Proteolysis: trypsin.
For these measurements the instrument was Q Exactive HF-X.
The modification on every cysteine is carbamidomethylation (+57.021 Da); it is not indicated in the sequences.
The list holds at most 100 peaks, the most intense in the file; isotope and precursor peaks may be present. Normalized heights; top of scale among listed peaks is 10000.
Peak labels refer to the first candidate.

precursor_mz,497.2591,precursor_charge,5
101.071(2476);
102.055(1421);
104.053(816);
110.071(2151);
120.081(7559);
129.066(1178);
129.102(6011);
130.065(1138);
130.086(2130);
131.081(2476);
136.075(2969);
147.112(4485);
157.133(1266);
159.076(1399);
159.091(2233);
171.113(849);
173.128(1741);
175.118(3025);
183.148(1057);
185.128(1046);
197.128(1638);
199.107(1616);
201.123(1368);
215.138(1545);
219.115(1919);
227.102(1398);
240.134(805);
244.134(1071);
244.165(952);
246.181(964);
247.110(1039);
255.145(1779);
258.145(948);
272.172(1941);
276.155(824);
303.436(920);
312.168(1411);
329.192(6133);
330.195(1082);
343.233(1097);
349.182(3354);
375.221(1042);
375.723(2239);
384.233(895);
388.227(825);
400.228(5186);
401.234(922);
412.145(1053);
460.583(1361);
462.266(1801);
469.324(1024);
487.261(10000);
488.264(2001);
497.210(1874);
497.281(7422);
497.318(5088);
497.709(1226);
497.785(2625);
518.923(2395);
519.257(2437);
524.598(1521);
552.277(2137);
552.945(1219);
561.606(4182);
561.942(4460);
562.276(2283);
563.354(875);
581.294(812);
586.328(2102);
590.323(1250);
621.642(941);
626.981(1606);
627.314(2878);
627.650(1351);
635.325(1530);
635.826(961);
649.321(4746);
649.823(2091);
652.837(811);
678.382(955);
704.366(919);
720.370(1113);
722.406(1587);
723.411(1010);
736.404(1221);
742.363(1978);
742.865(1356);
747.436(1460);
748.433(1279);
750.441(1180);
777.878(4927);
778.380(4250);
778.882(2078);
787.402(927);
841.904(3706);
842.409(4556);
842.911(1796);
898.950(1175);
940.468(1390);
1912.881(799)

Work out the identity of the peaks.
Q immonium 101.071; E immonium 102.055; H immonium 110.071; W immonium 159.091; y(1) 175.118; internal-VSA-H2O 240.134; y(5)(2+) 244.134; y(2)-NH3 255.145; internal-VSA 258.145; y(2) 272.172; y(3)-NH3 312.168; y(3) 329.192; y(3)+i 330.195; y(4) 400.228; y(4)+i 401.234; y(5) 487.261; y(5)+i 488.264; b(13)(3+) 518.923; b(13)(3+)+i 519.257; b(14)(3+) 561.606; b(14)(3+)+i 561.942; b(14)(3+)+2i 562.276; y(6) 586.328; b(11)(2+) 649.321; b(11)(2+)+i 649.823; y(12)-H2O(2+) 652.837; b(12)(2+) 742.363; b(12)(2+)+i 742.865; b(13)(2+) 777.878; b(13)(2+)+i 778.380; b(13)(2+)+2i 778.882; y(14)(2+) 787.402; b(14)(2+) 841.904; b(14)(2+)+i 842.409; b(14)(2+)+2i 842.911; b(16)-NH3(2+) 940.468

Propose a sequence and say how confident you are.
DGRPEIQLHNHWAQLTVSAGPR
Estimated confidence: 99%
Alternatives: none in contention

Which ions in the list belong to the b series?
b11, b12, b13 and b14.